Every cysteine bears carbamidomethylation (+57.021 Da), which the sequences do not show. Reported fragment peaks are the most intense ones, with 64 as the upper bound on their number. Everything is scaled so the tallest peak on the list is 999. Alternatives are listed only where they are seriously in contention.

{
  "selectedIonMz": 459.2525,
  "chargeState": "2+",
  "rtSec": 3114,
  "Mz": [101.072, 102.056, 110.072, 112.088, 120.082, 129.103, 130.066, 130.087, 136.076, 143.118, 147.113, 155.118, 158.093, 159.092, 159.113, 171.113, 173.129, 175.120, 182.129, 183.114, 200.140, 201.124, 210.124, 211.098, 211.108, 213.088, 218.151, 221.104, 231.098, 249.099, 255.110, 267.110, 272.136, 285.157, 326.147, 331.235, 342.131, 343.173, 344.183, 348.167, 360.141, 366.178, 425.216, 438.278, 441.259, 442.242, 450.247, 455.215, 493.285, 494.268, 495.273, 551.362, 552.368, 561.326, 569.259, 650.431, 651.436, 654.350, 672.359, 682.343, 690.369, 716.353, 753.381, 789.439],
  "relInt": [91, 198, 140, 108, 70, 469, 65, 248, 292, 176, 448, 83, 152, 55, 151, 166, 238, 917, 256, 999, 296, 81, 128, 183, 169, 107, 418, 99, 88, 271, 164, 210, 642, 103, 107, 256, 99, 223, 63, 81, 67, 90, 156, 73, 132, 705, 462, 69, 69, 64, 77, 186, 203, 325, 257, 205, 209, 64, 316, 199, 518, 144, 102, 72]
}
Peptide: QVETELAK [99%]
Modified residues: none | Calculated mass: 916.4866 Da | Explained intensity: 38% | Bonds covered: 6 of 7 | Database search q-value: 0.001 | Source protein: Sphingosine-1-phosphate lyase (Sply, Q9V7Y2) | Protein positions: 74-81
Fragment annotation:
* 101.072 = a1+
* 102.056 = E immonium
* 129.103 = y1-H2O+
* 130.087 = y1-NH3+
* 147.113 = y1+
* 200.140 = a2+
* 201.124 = y2-NH3+
* 210.124 = b2-H2O+
* 211.108 = b2-NH3+
* 218.151 = y2+
* 331.235 = y3+
* 342.131 = internal ETE-H2O
* 344.183 = internal TEL
* 360.141 = internal ETE
* 450.247 = parent-H2O++
* 561.326 = y5+
* 569.259 = b5-H2O+
* 672.359 = y6-H2O+
* 682.343 = b6-H2O+
* 690.369 = y6+
* 753.381 = b7-H2O+
* 789.439 = y7+

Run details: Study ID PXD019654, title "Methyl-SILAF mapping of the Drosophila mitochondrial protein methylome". The sample material stems from Drosophila melanogaster. Proteolysis was carried out with trypsin. Fragmentation type: HCD.